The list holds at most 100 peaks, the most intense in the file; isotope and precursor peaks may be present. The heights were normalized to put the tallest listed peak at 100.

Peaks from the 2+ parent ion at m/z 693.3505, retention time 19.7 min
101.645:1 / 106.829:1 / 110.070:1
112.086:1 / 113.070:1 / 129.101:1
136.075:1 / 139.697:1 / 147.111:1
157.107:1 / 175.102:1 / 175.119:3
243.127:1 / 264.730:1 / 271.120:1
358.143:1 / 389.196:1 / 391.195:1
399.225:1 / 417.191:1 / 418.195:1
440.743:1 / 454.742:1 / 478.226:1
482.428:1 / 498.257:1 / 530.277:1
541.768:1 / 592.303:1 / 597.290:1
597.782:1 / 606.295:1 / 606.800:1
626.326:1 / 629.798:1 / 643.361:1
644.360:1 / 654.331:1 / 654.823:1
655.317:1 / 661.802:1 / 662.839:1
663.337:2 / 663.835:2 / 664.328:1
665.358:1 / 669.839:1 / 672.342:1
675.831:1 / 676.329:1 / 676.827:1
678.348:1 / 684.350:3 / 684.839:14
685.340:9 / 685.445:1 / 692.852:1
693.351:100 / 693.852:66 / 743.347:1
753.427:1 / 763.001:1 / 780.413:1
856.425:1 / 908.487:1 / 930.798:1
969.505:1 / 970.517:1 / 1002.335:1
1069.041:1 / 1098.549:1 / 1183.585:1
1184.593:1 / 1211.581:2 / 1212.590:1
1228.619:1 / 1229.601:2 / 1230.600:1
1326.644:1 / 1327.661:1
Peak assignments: 175.12 [y1 +R], 391.20 [y3 +SE], 478.23 [y4 +S], 606.30 [y5 +Q], 743.35 [y6 +H], 856.43 [y7 +L], 969.51 [y8 +L], 1098.55 [y9 +E], 1229.60 [y10 +M], 417.19 [b3 +RME], 530.28 [b4 +L], 643.36 [b5 +L], 780.41 [b6 +H], 908.49 [b7 +Q], 454.74 [b7^2], 498.26 [b8^2 +S], 541.77 [b9^2 +S], 1211.58 [b10 +E], 157.11 [y1-H2O], 271.12 [b2-NH3], 626.33 [b5-NH3], 597.29 [b10-H2O^2], 597.78 [b10-NH3^2], 389.20 [a3], 1183.59 [a10], 684.35 [parent-H2O^2], 684.84 [parent-NH3^2], 693.35 [parent^2], 110.07 [immonium H], 112.09 [immonium R-NH3], 418.20 [b3 isotope], 644.36 [b5 isotope], 685.34 [parent-NH3^2 isotope], 693.85 [parent^2 isotope], 1184.59 [a10 isotope], 1212.59 [b10 isotope], 1230.60 [y10 isotope]
Hits:
1. RMELLHQSSER, secure
Modified residues: none; Chemical formula: C56H96N20O19S; Observed mass: 1384.686 Da

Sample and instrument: Conditions of this sample: run type: standard. Fragmentation technique: HCD. These are synthetic peptides, not a digest.